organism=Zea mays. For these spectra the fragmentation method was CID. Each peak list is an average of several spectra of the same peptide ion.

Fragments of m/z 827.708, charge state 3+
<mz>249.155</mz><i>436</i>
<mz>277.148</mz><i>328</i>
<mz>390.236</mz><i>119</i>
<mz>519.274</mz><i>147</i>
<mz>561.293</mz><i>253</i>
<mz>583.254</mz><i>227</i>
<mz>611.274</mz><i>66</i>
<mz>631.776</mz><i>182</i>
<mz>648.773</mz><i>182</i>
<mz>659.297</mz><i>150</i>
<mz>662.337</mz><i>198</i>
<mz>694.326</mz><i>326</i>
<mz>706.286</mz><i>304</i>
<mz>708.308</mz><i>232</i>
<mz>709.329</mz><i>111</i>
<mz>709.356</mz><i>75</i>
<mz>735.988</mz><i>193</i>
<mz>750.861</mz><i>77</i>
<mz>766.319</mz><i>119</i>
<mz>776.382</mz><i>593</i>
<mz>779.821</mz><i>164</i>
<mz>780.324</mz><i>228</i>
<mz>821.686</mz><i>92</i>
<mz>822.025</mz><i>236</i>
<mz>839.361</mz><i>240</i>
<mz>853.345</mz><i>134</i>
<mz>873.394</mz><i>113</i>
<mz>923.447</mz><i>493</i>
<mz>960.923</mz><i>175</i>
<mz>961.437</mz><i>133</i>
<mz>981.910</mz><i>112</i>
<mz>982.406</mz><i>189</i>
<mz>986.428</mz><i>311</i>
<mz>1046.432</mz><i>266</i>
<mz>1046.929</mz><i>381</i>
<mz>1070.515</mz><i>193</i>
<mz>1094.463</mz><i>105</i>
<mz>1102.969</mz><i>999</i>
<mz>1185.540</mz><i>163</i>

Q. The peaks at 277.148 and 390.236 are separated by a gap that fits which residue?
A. The gap comes to 113.088. The residue that fits is leucine or isoleucine (L/I), residue mass 113.084.

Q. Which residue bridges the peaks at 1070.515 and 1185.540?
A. The residue mass of aspartate (D) is 115.027, which matches the gap of 115.025.

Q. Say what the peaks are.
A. y4 (561.293) | y5 +T (662.337) | y6 +N (776.382) | y7 +F (923.447) | y8 +F (1070.515) | y9 +D (1185.540) | y15²⁺ (981.910) | y16²⁺ +E (1046.432) | y17²⁺ +L (1102.969) | b2 +YI (277.148) | b3 +L (390.236) | b4 +E (519.274) | b9²⁺ (583.254) | b10²⁺ +M (648.773) | b11²⁺ +D (706.286) | b12²⁺ +F (779.821) | b13²⁺ +F (853.345) | b17-H2O²⁺ (1094.463) | a2 (249.155) | precursor-H2O³⁺ (821.686) | precursor-NH3³⁺ (822.025) | b12²⁺ iso1 (780.324) | y15²⁺ iso1 (982.406) | y16²⁺ iso1 (1046.929)

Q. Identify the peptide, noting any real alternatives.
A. YILENC(cam)KEDMDFFNTWVEK
Assignment confidence: 99%

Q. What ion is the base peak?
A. That peak, m/z 1102.969, is y17²⁺: the last 17 residues (LENCKEDMDFFNTWVEK), charge 2+.

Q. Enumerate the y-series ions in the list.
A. y4, y5, y6, y7, y8, y9, y15, y16 and y17.

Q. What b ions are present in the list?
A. b2, b3, b4, b9, b10, b11, b12 and b13.